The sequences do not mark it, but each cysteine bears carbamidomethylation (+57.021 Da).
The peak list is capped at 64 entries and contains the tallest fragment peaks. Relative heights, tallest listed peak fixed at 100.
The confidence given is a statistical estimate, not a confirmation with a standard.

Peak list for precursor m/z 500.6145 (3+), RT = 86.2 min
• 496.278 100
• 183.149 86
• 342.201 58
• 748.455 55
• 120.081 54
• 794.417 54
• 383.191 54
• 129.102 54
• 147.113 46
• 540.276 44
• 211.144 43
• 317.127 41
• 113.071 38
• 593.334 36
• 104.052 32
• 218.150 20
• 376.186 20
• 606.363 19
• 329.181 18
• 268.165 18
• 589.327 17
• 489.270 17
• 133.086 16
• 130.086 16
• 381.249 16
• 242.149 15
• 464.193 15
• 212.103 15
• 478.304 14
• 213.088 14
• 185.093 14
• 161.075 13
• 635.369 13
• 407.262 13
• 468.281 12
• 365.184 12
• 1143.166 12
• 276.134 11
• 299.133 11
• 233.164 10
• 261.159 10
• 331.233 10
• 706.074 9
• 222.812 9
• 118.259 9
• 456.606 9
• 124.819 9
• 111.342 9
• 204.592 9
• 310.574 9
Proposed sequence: DPLGLPIGMQFIAK (prob. 0.99)
Formula: C70H114N16O18S
Theoretical neutral mass: 1498.8218 Da
Bonds covered: 10 of 13
Species: Helicobacter pylori
Order not shown by the fragments: D1-P2, L3-G4, G8-M9
Marked peaks:
| m/z | ion |
|---|---|
| 147.113 | y1 |
| 218.150 | y2 |
| 331.233 | y3 |
| 478.304 | y4 |
| 606.363 | y5 |
| 794.417 | y7 |
| 213.088 | b2 |
| 383.191 | b4 |
| 496.278 | b5 |
| 593.334 | b6 |
| 129.102 | y1-H2O |
| 130.086 | y1-NH3 |
| 365.184 | b4-H2O |
| 185.093 | a2 |
| 468.281 | a5 |
| 183.149 | internal PL-CO |
| 211.144 | internal PL |
| 233.164 | internal FI-CO |
| 261.159 | internal FI |
| 268.165 | internal PLG |
| 276.134 | internal QF |
| 317.127 | internal GMQ |
| 381.249 | internal PLGL |
| 464.193 | internal GMQF |
| 104.052 | imm(M) |
| 120.081 | imm(F) |

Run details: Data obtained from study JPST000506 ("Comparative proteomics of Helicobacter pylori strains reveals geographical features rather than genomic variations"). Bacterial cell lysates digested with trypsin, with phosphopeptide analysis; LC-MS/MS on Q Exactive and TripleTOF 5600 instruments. Conditions of this sample: organism: Helicobacter pylori. Proteins were cut into peptides with trypsin.